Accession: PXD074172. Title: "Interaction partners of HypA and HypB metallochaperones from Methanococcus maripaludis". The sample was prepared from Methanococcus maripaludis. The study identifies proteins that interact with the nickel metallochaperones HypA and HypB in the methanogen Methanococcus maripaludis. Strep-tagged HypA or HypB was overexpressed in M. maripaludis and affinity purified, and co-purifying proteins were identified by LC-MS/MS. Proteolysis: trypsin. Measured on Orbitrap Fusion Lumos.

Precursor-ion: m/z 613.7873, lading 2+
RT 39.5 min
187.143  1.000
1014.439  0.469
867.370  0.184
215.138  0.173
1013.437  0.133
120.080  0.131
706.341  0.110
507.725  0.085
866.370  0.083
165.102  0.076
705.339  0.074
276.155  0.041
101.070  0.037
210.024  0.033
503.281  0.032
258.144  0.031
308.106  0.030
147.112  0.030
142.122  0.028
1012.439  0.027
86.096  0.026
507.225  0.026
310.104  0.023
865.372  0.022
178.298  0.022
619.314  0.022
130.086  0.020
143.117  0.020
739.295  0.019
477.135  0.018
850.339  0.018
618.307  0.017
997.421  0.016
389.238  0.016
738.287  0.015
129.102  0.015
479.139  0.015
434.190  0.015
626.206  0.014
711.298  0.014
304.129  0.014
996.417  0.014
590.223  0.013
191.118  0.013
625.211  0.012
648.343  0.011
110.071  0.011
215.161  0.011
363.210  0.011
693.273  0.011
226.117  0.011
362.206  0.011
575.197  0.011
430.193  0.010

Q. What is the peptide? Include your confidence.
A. TIFC[Carbamidomethyl]SDNIEK
Conf.: very strong, 99%

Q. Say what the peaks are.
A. 187.14 [a2]; 215.14 [b2]; 120.08 [immonium F]; 705.34 [y6]; 276.16 [y2]; 503.28 [y4]; 258.14 [y2-18]; 308.11 [internal FC[Carbamidomethyl]]; 147.11 [y1]; 1012.44 [y8]; 86.10 [immonium L/I]; 865.37 [y7]; 130.09 [y1-17]; 477.14 [internal C[Carbamidomethyl]SDN]; 618.31 [y5]; 389.24 [y3]; 129.10 [y1-18]; 362.21 [b3]; 430.19 [internal SDNI]

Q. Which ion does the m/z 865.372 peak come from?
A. The peak at m/z 865.372 belongs to y7, i.e. the last 7 residues (CSDNIEK), charge 1+.

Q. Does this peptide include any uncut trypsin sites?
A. The peptide contains none.